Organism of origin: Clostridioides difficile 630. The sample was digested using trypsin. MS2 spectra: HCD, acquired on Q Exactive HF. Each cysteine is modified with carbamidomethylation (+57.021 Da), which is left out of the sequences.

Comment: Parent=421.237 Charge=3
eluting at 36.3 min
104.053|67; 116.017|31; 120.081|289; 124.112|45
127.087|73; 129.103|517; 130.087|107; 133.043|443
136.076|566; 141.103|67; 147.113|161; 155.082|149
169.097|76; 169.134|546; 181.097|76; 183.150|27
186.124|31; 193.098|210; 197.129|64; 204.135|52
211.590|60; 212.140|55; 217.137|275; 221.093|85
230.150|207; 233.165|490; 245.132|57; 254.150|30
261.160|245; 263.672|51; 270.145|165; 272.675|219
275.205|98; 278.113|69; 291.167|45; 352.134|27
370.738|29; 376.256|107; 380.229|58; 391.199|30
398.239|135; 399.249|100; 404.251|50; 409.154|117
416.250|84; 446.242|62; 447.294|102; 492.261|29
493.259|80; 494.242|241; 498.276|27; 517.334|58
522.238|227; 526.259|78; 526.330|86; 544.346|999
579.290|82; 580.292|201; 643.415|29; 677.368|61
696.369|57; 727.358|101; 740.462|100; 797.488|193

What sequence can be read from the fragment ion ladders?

The precursor, m/z 421.237 with charge state 3+, has neutral mass 1260.689 Da.

The y-ion series, read from the C-terminus, with a start of 19.018 (water plus a proton):
y1 147.113: +128.095 = K
y2 275.205: +128.092 = K
y3 376.256: +101.051 = T
y4 447.294: +71.038 = A
y5 544.346: +97.052 = P
y6 643.415: +99.069 = V
y7 740.462: +97.047 = P
y8 797.488: +57.026 = G
What remains between the final y ion and the whole peptide (MH+)? 464.21 = a stretch of undetermined residues

b ladder (N-terminus first), start = proton (1.007):
b2 245.132: +244.125 = a gap consistent with F + P, or L/I + M
b? 522.238: +277.106 = a gap consistent with N + Y

Across the two ladders, b 245.132 to the complement of y 797.488: 220.08 = a gap consistent with G + Y

That gives <244.125><220.08>GPVPATKK; these steps do not settle the rest.

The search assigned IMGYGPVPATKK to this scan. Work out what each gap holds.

IM weighs 244.125, for the gap of 244.125.
GY weighs 220.085, for the gap of 220.08.
Calculated mass 1260.690 Da; observed 1260.689 Da.

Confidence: 0.99
Explained peaks:
- 147.113: y1
- 275.205: y2
- 376.256: y3
- 447.294: y4
- 544.346: y5
- 272.675: y5²⁺
- 643.415: y6
- 740.462: y7
- 370.738: y7²⁺
- 797.488: y8
- 399.249: y8²⁺
- 245.132: b2
- 522.238: b5
- 129.103: y1-H2O
- 130.087: y1-NH3
- 526.330: y5-H2O
- 263.672: y5-H2O²⁺
- 217.137: a2
- 494.242: a5
- 254.150: int(GPV)
- 270.145: int(PAT)
- 278.113: int(GYG)
- 352.134: int(MGY)
- 398.239: int(PATK)
- 409.154: int(MGYG)
- 104.053: immonium M
- 136.076: immonium Y